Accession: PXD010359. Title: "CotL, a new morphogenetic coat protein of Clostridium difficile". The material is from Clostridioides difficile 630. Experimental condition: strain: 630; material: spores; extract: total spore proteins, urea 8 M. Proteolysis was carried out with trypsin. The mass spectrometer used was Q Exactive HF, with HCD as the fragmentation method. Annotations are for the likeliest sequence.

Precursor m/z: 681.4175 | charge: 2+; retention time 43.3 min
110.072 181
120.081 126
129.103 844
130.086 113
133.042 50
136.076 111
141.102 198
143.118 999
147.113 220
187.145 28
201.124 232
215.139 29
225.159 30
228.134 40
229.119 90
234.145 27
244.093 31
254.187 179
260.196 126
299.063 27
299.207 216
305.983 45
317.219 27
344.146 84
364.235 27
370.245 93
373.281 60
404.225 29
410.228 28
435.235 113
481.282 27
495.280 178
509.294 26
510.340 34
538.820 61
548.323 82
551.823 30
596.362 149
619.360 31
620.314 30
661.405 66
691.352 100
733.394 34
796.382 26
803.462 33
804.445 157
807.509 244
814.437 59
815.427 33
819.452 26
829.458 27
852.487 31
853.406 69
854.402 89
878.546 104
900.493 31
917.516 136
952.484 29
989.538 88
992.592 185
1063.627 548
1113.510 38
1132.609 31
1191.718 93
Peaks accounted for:
147.113  y1
260.196  y2
373.281  y3
510.340  y4
807.509  y7
878.546  y8
992.592  y9
1063.627  y10
1191.718  y11
596.362  y11++
299.207  b2
370.245  b3
852.487  b8
495.280  b9++
551.823  b10++
129.103  y1-H2O
130.086  y1-NH3
143.118  a1
201.124  SL internal
364.235  LHI internal
435.235  PSLH internal
548.323  PSLHI internal
661.405  PSLHII internal
110.072  immonium H
Top candidate: (cam)-LKANAPSLHIIK
Probability correct: 85%
Molecular formula: C62H108N18O16
Theoretical neutral mass: 1360.8191 Da
Bond coverage: 9 of 11
Organism: Clostridioides difficile
Neutral mass: 1360.820 Da